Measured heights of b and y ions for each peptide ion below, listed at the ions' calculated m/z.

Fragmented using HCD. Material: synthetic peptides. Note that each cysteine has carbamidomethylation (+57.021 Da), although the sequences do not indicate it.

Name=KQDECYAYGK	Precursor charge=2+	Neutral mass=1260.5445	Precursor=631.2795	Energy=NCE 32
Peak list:
147.113 / 100.0 y_1
204.134 / 99.3 y_2
367.198 / 92.6 y_3
438.235 / 18.9 y_4
558.227 / 16.8 b_9²⁺
601.298 / 30.4 y_5
661.261 / 14.2 b_5
761.329 / 20.9 y_6
824.324 / 20.1 b_6
890.371 / 17.6 y_7
895.361 / 28.5 b_7
1005.398 / 87.7 y_8
1058.425 / 20.0 b_8
1115.446 / 22.6 b_9
1133.457 / 54.3 y_9

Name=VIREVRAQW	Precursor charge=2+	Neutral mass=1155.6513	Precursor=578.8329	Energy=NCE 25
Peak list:
205.097 / 84.0 y_1
213.160 / 25.1 b_2
369.261 / 41.1 b_3
377.240 / 36.1 b_6²⁺
412.759 / 38.5 b_7²⁺
472.757 / 27.1 y_7²⁺
476.788 / 100.0 b_8²⁺
498.303 / 60.5 b_4
597.372 / 17.7 b_5
659.362 / 96.3 y_5
788.405 / 54.3 y_6

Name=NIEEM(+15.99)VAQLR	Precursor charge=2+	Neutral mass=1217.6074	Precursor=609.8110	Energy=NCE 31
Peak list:
175.119 / 12.0 y_1
228.134 / 39.5 b_2
288.203 / 13.5 y_2
357.177 / 15.8 b_3
367.205 / 3.7 y_6²⁺
416.262 / 20.0 y_3
431.726 / 0.8 y_7²⁺
486.219 / 4.7 b_4
487.299 / 49.4 y_4
496.247 / 0.7 y_8²⁺
552.790 / 2.1 y_9²⁺
586.367 / 27.8 y_5
633.255 / 2.5 b_5
733.403 / 23.2 y_6
862.445 / 40.6 y_7
991.488 / 100.0 y_8
1104.572 / 0.8 y_9